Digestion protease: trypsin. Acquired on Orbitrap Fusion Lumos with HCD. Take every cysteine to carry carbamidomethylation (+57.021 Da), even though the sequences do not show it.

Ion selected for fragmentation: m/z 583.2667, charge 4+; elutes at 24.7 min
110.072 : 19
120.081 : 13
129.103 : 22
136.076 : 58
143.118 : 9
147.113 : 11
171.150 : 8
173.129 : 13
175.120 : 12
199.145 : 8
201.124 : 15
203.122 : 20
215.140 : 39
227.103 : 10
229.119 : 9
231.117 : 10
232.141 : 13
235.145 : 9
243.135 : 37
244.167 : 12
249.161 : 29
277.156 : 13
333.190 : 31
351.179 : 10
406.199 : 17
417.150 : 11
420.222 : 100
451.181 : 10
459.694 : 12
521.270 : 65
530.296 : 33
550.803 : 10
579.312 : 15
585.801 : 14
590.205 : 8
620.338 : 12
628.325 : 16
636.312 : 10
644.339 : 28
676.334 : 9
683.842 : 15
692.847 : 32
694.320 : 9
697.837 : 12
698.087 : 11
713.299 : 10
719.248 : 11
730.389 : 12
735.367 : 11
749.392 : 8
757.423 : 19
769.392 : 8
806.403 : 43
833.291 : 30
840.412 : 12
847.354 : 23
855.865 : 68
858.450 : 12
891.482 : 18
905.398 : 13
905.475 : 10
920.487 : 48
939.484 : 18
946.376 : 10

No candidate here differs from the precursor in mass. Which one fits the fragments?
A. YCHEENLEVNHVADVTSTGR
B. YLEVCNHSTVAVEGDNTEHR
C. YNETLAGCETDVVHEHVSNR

A (YCHEENLEVNHVADVTSTGR). Looking at matched b and y ions, we get 20 for A, 3 for B and 1 for C.

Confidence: near certain
Matched peaks: 175.12 = y1, 232.14 = y2, 333.19 = y3, 420.22 = y4, 521.27 = y5, 620.34 = y6, 735.37 = y7, 806.40 = y8, 905.48 = y9, 628.33 = y12^2, 692.85 = y13^2, 749.39 = y14^2, 590.21 = b4, 719.25 = b5, 833.29 = b6, 417.15 = b6^2, 946.38 = b7, 713.30 = b11^2, 855.87 = b14^2, 905.40 = b15^2, 683.84 = y13-H2O^2, 847.35 = b14-NH3^2, 173.13 = internal VT-CO, 201.12 = internal VT, 215.14 = internal LE-CO, 229.12 = internal EV, 243.14 = internal LE, 351.18 = internal VNH, 110.07 = imm. H, 136.08 = imm. Y